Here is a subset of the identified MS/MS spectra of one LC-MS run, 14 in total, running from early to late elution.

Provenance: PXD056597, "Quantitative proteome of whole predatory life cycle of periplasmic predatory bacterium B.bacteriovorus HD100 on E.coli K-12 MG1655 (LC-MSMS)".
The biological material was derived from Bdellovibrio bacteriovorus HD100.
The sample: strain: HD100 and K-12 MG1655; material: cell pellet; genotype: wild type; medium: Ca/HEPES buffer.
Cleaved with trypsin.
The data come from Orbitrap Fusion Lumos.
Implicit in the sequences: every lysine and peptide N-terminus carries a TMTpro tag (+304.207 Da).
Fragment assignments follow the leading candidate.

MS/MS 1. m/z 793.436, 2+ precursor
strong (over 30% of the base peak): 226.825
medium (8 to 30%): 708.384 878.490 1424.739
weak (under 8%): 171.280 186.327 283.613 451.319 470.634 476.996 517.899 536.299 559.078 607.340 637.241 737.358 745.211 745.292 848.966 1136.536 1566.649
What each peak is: 451.32 -> y(1) +K, 878.49 -> y(6), 536.30 -> b(3) +GSS, 607.34 -> b(4) +A, 708.38 -> b(5) +T
Proposed peptide: GSSATPGGSEK - probable
Theoretical neutral mass: 1584.8604 Da
Share of listed intensity explained: 16%
Bond coverage: 4 of 10
Species: Bdellovibrio bacteriovorus
Order not fixed by the main ion series: G1-S3, P6-E10

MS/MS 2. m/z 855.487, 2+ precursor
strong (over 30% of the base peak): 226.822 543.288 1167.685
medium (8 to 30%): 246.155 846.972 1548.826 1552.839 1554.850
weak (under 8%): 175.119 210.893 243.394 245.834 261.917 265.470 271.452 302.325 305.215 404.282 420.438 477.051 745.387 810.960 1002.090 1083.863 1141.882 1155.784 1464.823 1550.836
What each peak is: 175.12 -> y(1) +R, 246.16 -> y(2) +A, 543.29 -> y(5) +PAE, 404.28 -> b(1) +V, 1167.69 -> b(5), 1464.82 -> b(8) +PAE, 846.97 -> parent-NH3²⁺, 305.22 -> whole tag
Proposed peptide: VKESDPAEAR - probable
Theoretical neutral mass: 1708.9605 Da
Share of listed intensity explained: 51%
Bond coverage: 4 of 9
Species: Bdellovibrio bacteriovorus
Order not fixed by the main ion series: K2-D5, P6-E8

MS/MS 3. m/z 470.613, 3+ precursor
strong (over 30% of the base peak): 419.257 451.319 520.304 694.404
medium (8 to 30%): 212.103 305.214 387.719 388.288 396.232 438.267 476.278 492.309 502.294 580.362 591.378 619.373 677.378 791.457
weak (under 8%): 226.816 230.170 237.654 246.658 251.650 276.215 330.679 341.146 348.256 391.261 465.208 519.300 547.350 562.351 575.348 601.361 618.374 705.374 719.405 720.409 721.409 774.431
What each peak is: 451.32 -> y(1) +K, 580.36 -> y(2) +E, 694.40 -> y(3) +N, 791.46 -> y(4) +P, 396.23 -> y(4)²⁺, 419.26 -> b(1) +N, 520.30 -> b(2) +T, 619.37 -> b(3) +V, 562.35 -> y(2)-H2O, 677.38 -> y(3)-NH3, 774.43 -> y(4)-NH3, 387.72 -> y(4)-NH3²⁺, 502.29 -> b(2)-H2O, 601.36 -> b(3)-H2O, 391.26 -> a(1), 492.31 -> a(2), 591.38 -> a(3), 212.10 -> PN internal, 341.15 -> PNE internal, 305.21 -> whole tag
Proposed peptide: NTVPNEK - confident
Theoretical neutral mass: 1408.8171 Da
Share of listed intensity explained: 80%
Bond coverage: 6 of 6
Species: Bdellovibrio bacteriovorus
Order not fixed by the main ion series: none

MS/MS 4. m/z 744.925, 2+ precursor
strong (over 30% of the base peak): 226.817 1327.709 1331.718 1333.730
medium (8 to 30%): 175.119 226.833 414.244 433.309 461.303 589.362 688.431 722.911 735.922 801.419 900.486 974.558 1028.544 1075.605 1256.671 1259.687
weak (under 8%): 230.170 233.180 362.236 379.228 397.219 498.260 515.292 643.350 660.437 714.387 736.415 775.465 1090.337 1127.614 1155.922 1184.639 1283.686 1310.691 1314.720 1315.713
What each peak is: 175.12 -> y(1) +R, 414.24 -> y(4) +PAA, 515.29 -> y(5) +T, 643.35 -> y(6) +Q, 714.39 -> y(7) +A, 801.42 -> y(8) +S, 900.49 -> y(9) +V, 1028.54 -> y(10) +Q, 1127.61 -> y(11) +V, 362.24 -> b(1) +G, 461.30 -> b(2) +V, 589.36 -> b(3) +Q, 688.43 -> b(4) +V, 775.47 -> b(5) +S, 974.56 -> b(7) +AQ, 1075.61 -> b(8) +T, 1314.72 -> b(11) +PAA, 397.22 -> y(4)-NH3, 433.31 -> a(2), 660.44 -> a(4), 735.92 -> parent-H2O²⁺, 736.42 -> parent-NH3²⁺, 1315.71 -> b(11) iso1
Proposed peptide: GVQVSAQTPAAR - confident
Theoretical neutral mass: 1487.8381 Da
Share of listed intensity explained: 36%
Bond coverage: 9 of 11
Species: Bdellovibrio bacteriovorus
Order not fixed by the main ion series: P9-A11

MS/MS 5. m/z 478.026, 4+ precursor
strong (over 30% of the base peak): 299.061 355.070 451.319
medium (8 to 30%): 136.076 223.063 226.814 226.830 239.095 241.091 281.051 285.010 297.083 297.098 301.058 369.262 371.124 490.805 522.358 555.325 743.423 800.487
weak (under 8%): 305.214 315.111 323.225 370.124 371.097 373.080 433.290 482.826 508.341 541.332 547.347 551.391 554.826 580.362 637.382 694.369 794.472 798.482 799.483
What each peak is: 451.32 -> y(1) +K, 522.36 -> y(2) +A, 637.38 -> y(3) +D, 369.26 -> b(1)²⁺ +K, 433.29 -> b(2)²⁺ +Q, 490.81 -> b(3)²⁺ +D, 555.33 -> b(4)²⁺ +E, 694.37 -> b(6)²⁺ +YD, 136.08 -> imm. Y, 305.21 -> whole tag
Proposed peptide: KQDEYDAK - confident
Theoretical neutral mass: 1908.0774 Da
Share of listed intensity explained: 22%
Bond coverage: 7 of 7
Order not fixed by the main ion series: none

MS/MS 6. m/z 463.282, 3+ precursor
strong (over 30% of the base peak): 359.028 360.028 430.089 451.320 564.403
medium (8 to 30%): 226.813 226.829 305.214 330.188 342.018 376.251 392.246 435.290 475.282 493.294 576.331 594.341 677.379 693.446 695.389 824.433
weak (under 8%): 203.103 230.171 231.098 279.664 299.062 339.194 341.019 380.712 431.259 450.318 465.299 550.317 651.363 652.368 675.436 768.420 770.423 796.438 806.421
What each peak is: 451.32 -> y(1) +K, 564.40 -> y(2) +L, 693.45 -> y(3) +E, 392.25 -> b(1) +S, 493.29 -> b(2) +T, 594.34 -> b(3) +T, 695.39 -> b(4) +T, 824.43 -> b(5) +E, 675.44 -> y(3)-H2O, 475.28 -> b(2)-H2O, 576.33 -> b(3)-H2O, 677.38 -> b(4)-H2O, 806.42 -> b(5)-H2O, 465.30 -> a(2), 796.44 -> a(5), 203.10 -> TT internal, 231.10 -> TE internal, 305.21 -> whole tag
Proposed peptide: STTTELK - confident
Theoretical neutral mass: 1386.8215 Da
Share of listed intensity explained: 50%
Bond coverage: 6 of 6
Species: Bdellovibrio bacteriovorus
Order not fixed by the main ion series: none

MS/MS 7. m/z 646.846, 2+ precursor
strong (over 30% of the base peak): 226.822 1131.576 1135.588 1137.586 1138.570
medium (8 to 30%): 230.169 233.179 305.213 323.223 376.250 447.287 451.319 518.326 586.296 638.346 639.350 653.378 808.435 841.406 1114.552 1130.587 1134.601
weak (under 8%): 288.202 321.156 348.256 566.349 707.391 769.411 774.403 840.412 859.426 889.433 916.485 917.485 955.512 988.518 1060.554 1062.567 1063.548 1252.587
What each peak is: 586.30 -> y(4), 707.39 -> b(4), 808.44 -> b(5) +T, 955.51 -> b(6) +F, 321.16 -> y(2)-NH3, 305.21 -> whole tag
Proposed peptide: TATETFYR - probable
Theoretical neutral mass: 1291.6733 Da
Share of listed intensity explained: 8%
Bond coverage: 3 of 7
Species: Bdellovibrio bacteriovorus
Order not fixed by the main ion series: T1-E4, Y7-R8

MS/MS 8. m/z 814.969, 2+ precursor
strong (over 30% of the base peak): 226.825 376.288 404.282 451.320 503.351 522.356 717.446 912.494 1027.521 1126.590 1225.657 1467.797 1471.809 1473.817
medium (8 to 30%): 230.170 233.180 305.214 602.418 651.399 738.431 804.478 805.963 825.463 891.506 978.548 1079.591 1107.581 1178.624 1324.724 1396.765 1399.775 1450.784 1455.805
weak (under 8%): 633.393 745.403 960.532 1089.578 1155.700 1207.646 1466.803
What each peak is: 451.32 -> y(1) +K, 522.36 -> y(2) +A, 651.40 -> y(3) +E, 738.43 -> y(4) +S, 825.46 -> y(5) +S, 912.49 -> y(6) +S, 1027.52 -> y(7) +D, 1126.59 -> y(8) +V, 1225.66 -> y(9) +V, 404.28 -> b(1) +V, 503.35 -> b(2) +V, 602.42 -> b(3) +V, 717.45 -> b(4) +D, 804.48 -> b(5) +S, 891.51 -> b(6) +S, 978.55 -> b(7) +S, 1107.58 -> b(8) +E, 1178.62 -> b(9) +A, 633.39 -> y(3)-H2O, 1207.65 -> y(9)-H2O, 960.53 -> b(7)-H2O, 1089.58 -> b(8)-H2O, 376.29 -> a(1), 1079.59 -> a(8), 805.96 -> parent-H2O²⁺, 305.21 -> whole tag
Proposed peptide: VVVDSSSEAK - confident
Theoretical neutral mass: 1627.9278 Da
Share of listed intensity explained: 66%
Bond coverage: 9 of 9
Species: Bdellovibrio bacteriovorus
Order not fixed by the main ion series: none

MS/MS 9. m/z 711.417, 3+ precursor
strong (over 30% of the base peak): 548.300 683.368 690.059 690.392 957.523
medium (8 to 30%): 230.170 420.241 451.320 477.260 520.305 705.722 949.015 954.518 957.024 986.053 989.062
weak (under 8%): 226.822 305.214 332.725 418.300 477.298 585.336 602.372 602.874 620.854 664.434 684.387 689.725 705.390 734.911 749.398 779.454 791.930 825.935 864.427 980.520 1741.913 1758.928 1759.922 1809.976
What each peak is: 451.32 -> y(1) +K, 664.43 -> y(3) +NV, 779.45 -> y(4) +D, 477.30 -> b(3)²⁺ +TKD, 585.34 -> b(5)²⁺ +SE, 620.85 -> b(6)²⁺ +A, 734.91 -> b(8)²⁺ +LD, 791.93 -> b(9)²⁺ +N, 305.21 -> whole tag
Proposed peptide: TKDSEALDNVK - probable
Theoretical neutral mass: 2131.2306 Da
Share of listed intensity explained: 10%
Bond coverage: 7 of 10
Species: Bdellovibrio bacteriovorus
Order not fixed by the main ion series: T1-D3, S4-E5

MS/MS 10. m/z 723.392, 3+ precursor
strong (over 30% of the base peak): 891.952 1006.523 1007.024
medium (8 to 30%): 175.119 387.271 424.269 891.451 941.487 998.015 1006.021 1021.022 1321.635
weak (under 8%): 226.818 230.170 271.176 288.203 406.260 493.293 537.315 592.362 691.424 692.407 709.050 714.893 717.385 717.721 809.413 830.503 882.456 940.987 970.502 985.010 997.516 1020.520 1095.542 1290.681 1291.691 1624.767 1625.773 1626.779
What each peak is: 175.12 -> y(1) +R, 288.20 -> y(2) +I, 387.27 -> y(3) +V, 809.41 -> y(7), 1095.54 -> y(10) +ANT, 1321.64 -> y(12) +PE, 406.26 -> b(1) +T, 493.29 -> b(2) +S, 592.36 -> b(3) +V, 691.42 -> b(4) +V, 424.27 -> b(5)²⁺ +R, 537.32 -> b(7)²⁺ +PE, 891.45 -> b(14)²⁺, 940.99 -> b(15)²⁺ +V, 271.18 -> y(2)-NH3, 830.50 -> b(5)-NH3, 714.89 -> b(11)-H2O²⁺, 717.39 -> parent-H2O³⁺, 717.72 -> parent-NH3³⁺, 891.95 -> b(14)²⁺ iso1, 941.49 -> b(15)²⁺ iso1
Proposed peptide: TSVVRPEANTSYGDVIR - confident
Theoretical neutral mass: 2167.1558 Da
Share of listed intensity explained: 41%
Bond coverage: 10 of 16
Species: Bdellovibrio bacteriovorus
Order not fixed by the main ion series: P6-E7, A8-T10, S11-D14

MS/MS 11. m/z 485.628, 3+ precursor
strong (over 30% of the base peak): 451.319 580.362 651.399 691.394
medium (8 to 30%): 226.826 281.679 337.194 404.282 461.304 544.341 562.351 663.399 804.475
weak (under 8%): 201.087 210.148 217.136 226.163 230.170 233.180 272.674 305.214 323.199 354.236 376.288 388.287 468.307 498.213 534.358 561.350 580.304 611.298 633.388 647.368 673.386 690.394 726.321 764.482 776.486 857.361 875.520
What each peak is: 451.32 -> y(1) +K, 226.16 -> y(1)²⁺, 580.36 -> y(2) +E, 651.40 -> y(3) +A, 764.48 -> y(4) +L, 404.28 -> b(1) +V, 461.30 -> b(2) +G, 562.35 -> b(3) +T, 691.39 -> b(4) +E, 804.48 -> b(5) +L, 875.52 -> b(6) +A, 281.68 -> y(2)-H2O²⁺, 633.39 -> y(3)-H2O, 544.34 -> b(3)-H2O, 673.39 -> b(4)-H2O, 376.29 -> a(1), 534.36 -> a(3), 663.40 -> a(4), 776.49 -> a(5), 201.09 -> AE internal, 305.21 -> whole tag
Proposed peptide: VGTELAEK - confident
Theoretical neutral mass: 1453.8637 Da
Share of listed intensity explained: 82%
Bond coverage: 7 of 7
Species: Bdellovibrio bacteriovorus
Order not fixed by the main ion series: none

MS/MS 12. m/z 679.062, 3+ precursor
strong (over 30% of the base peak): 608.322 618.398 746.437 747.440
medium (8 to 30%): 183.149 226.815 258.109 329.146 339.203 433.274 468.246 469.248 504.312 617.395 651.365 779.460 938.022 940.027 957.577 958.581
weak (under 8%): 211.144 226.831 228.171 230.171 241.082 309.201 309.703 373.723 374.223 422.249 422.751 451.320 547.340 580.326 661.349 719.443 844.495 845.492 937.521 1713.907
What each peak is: 451.32 -> y(1) +K, 779.46 -> y(5), 547.34 -> b(2) +EI
Proposed peptide: EIPDRIEVPSGSK - probable
Theoretical neutral mass: 2034.1607 Da
Share of listed intensity explained: 3%
Bond coverage: 3 of 12
Species: Bdellovibrio bacteriovorus
Order not fixed by the main ion series: E1-I2, P3-V8, P9-S12

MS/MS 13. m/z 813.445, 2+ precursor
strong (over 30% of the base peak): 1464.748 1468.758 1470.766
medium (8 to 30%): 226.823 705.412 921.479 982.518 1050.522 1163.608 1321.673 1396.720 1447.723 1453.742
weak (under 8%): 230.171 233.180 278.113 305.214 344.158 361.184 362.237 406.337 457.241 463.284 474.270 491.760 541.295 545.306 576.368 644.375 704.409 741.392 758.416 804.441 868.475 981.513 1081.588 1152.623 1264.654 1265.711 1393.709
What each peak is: 361.18 -> y(3) +GER, 474.27 -> y(4) +L, 545.31 -> y(5) +A, 644.38 -> y(6) +V, 758.42 -> y(7) +N, 921.48 -> y(8) +Y, 1050.52 -> y(9) +E, 1163.61 -> y(10) +I, 1264.65 -> y(11) +T, 362.24 -> b(1) +G, 463.28 -> b(2) +T, 576.37 -> b(3) +I, 705.41 -> b(4) +E, 868.48 -> b(5) +Y, 982.52 -> b(6) +N, 1081.59 -> b(7) +V, 1152.62 -> b(8) +A, 1265.71 -> b(9) +L, 344.16 -> y(3)-NH3, 457.24 -> y(4)-NH3, 741.39 -> y(7)-NH3, 804.44 -> parent-H2O²⁺, 305.21 -> whole tag
Proposed peptide: GTIEYNVALGER - confident
Theoretical neutral mass: 1624.8745 Da
Share of listed intensity explained: 34%
Bond coverage: 9 of 11
Species: Bdellovibrio bacteriovorus
Order not fixed by the main ion series: G10-R12

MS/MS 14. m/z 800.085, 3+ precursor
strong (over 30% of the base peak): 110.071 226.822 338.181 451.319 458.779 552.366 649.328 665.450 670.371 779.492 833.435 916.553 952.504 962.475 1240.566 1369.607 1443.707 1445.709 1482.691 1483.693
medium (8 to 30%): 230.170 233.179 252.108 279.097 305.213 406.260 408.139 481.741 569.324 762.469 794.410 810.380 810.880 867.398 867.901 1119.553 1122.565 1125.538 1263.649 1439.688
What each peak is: 451.32 -> y(1) +K, 552.37 -> y(2) +T, 665.45 -> y(3) +L, 779.49 -> y(4) +N, 916.55 -> y(5) +H, 458.78 -> y(5)²⁺, 406.26 -> b(1) +T, 569.32 -> b(2) +Y, 670.37 -> b(3) +T, 833.44 -> b(4) +Y, 962.48 -> b(5) +E, 1125.54 -> b(6) +Y, 1240.57 -> b(7) +D, 1369.61 -> b(8) +E, 1482.69 -> b(9) +L, 810.38 -> b(10)²⁺ +H, 867.40 -> b(11)²⁺ +N, 762.47 -> y(4)-NH3, 794.41 -> parent-NH3³⁺, 252.11 -> HN internal, 279.10 -> YD internal, 408.14 -> EYD internal, 110.07 -> imm. H, 305.21 -> whole tag, 810.88 -> b(10)²⁺ iso1, 867.90 -> b(11)²⁺ iso1, 1483.69 -> b(9) iso1
Proposed peptide: TYTYEYDELHNLTK - confident
Theoretical neutral mass: 2397.2349 Da
Share of listed intensity explained: 72%
Bond coverage: 13 of 13
Species: Bdellovibrio bacteriovorus
Order not fixed by the main ion series: none